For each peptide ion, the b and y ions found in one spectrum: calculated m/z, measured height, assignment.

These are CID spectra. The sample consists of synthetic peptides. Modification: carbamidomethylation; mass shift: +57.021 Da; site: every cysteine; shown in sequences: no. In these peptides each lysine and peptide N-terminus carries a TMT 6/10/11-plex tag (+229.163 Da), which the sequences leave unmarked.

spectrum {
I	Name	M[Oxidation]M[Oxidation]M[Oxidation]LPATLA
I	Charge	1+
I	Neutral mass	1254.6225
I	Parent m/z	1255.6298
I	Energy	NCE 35
Mz 377.206 | intensity 21 | annotation b1
Mz 472.277 | intensity 21 | annotation y5
Mz 524.241 | intensity 42 | annotation b2
Mz 671.276 | intensity 84 | annotation b3
Mz 784.360 | intensity 715 | annotation b4
Mz 879.431 | intensity 53 | annotation y8
Mz 881.413 | intensity 42 | annotation b5
Mz 952.450 | intensity 210 | annotation b6
Mz 1053.498 | intensity 400 | annotation b7
Mz 1166.582 | intensity 999 | annotation b8
}

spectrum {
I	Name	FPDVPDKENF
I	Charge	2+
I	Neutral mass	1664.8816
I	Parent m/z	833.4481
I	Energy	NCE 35
Mz 377.239 | intensity 370 | annotation b1
Mz 489.758 | intensity 20 | annotation y6^2
Mz 589.318 | intensity 999 | annotation b3
Mz 629.366 | intensity 50 | annotation b7^2
Mz 645.332 | intensity 60 | annotation y9^2
Mz 688.387 | intensity 220 | annotation b4
Mz 693.887 | intensity 180 | annotation b8^2
Mz 750.909 | intensity 250 | annotation b9^2
Mz 766.430 | intensity 519 | annotation y4
Mz 785.440 | intensity 10 | annotation b5
Mz 881.457 | intensity 50 | annotation y5
Mz 900.466 | intensity 370 | annotation b6
Mz 978.509 | intensity 450 | annotation y6
Mz 1077.578 | intensity 839 | annotation y7
Mz 1192.605 | intensity 30 | annotation y8
Mz 1289.657 | intensity 679 | annotation y9
}

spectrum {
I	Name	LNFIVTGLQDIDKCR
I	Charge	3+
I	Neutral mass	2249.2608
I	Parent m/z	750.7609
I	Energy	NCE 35
Mz 335.150 | intensity 40 | annotation y2
Mz 343.254 | intensity 210 | annotation b1
Mz 346.707 | intensity 949 | annotation y3^2
Mz 404.221 | intensity 70 | annotation y4^2
Mz 457.297 | intensity 150 | annotation b2
Mz 460.763 | intensity 999 | annotation y5^2
Mz 518.276 | intensity 160 | annotation y6^2
Mz 582.306 | intensity 50 | annotation y7^2
Mz 604.366 | intensity 310 | annotation b3
Mz 638.848 | intensity 50 | annotation y8^2
Mz 667.358 | intensity 190 | annotation y9^2
Mz 692.407 | intensity 230 | annotation y3
Mz 717.450 | intensity 589 | annotation b4
Mz 767.416 | intensity 160 | annotation y11^2
Mz 807.434 | intensity 120 | annotation y4
Mz 816.518 | intensity 310 | annotation b5
Mz 823.958 | intensity 210 | annotation y12^2
Mz 897.493 | intensity 240 | annotation y13^2
Mz 917.566 | intensity 120 | annotation b6
Mz 920.518 | intensity 140 | annotation y5
Mz 954.514 | intensity 320 | annotation y14^2
Mz 958.567 | intensity 120 | annotation b13^2
Mz 974.587 | intensity 220 | annotation b7
Mz 1035.545 | intensity 120 | annotation y6
Mz 1038.582 | intensity 360 | annotation b14^2
Mz 1087.671 | intensity 110 | annotation b8
Mz 1163.604 | intensity 50 | annotation y7
Mz 1215.730 | intensity 40 | annotation b9
Mz 1276.688 | intensity 20 | annotation y8
Mz 1330.757 | intensity 330 | annotation b10
Mz 1333.710 | intensity 70 | annotation y9
Mz 1434.757 | intensity 80 | annotation y10
Mz 1443.841 | intensity 30 | annotation b11
Mz 1533.826 | intensity 50 | annotation y11
Mz 1558.868 | intensity 300 | annotation b12
}